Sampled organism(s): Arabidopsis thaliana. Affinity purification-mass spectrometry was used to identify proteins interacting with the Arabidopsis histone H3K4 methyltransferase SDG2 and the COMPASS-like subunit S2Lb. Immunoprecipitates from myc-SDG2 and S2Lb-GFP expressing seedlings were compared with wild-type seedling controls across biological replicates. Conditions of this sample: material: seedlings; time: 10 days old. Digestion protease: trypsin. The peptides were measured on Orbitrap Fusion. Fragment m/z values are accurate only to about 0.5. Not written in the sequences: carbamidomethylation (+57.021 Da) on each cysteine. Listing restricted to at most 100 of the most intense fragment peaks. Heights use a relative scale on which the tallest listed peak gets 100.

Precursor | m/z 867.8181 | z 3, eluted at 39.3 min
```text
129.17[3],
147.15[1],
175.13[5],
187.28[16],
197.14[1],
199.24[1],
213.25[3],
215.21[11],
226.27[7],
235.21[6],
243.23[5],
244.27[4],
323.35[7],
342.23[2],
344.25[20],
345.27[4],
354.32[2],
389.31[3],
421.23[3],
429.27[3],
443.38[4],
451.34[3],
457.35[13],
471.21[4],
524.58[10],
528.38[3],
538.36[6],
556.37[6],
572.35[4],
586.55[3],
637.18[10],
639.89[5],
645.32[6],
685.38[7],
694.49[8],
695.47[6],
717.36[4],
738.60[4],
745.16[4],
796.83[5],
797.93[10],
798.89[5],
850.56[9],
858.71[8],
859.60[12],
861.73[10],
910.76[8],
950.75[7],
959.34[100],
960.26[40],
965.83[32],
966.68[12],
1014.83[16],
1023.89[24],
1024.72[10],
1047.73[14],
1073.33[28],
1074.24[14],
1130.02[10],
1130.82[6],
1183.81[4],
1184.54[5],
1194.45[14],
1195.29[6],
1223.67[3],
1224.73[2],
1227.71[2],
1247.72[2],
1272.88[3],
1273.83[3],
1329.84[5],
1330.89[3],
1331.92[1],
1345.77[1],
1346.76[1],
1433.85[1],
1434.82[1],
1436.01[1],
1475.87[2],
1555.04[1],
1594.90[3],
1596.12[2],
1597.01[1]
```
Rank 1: TIEIVEPPKPPQPQPQQPPQKPK [almost certain, 99%]
Modifications: none
Theoretical neutral mass: 2600.4326 Da
Error: -0.1 ppm
Share of listed intensity explained: 53%
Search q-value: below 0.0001
Precursor neutral mass: 2600.432 Da
What each peak is:
129.17 → y1-H2O
147.15 → y1
215.21 → b2
226.27 → y2-H2O
344.25 → b3
354.32 → y3-H2O
457.35 → b4
524.58 → y9++
528.38 → a5
538.36 → b5-H2O
556.37 → b5
637.18 → y11++
685.38 → b6
694.49 → y6
797.93 → y14++
910.76 → y16++
959.34 → y17++
1014.83 → y18-H2O++
1023.89 → y18++
1047.73 → y9
1073.33 → y19++
1130.02 → y20++
1183.81 → b11-H2O
1194.45 → y21++
1272.88 → y11
1273.83 → y11 isotope
1329.84 → b12
1330.89 → b12 isotope
1594.90 → y14